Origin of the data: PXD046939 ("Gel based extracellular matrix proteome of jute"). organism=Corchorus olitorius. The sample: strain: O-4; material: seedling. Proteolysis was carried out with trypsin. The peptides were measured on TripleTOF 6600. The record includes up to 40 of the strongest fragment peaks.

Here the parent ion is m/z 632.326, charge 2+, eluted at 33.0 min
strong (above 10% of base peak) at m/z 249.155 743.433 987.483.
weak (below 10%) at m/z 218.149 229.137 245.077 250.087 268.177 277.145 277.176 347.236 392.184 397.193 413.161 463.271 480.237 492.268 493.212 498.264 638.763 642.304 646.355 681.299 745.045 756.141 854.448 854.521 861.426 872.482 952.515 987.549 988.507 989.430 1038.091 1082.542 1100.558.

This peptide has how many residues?
Peptide length = 11 residues.

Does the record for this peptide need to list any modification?
Negative.

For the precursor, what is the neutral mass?
From (m/z − 1.00728) × 2 we get 1262.637 Da.

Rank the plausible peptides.
1. YLDEPALDTVK (99%)

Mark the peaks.
249.155 = a(2), 987.483 = y(9), 743.433 = y(7), 872.482 = y(8), 392.184 = b(3), 245.077 = int DE, 277.145 = b(2), 347.236 = y(3), 1100.558 = y(10), 646.355 = y(6), 854.448 = y(8)-H2O, 413.161 = int DEPA, 1082.542 = y(10)-H2O

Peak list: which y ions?
y3, y6, y7, y8, y9 and y10.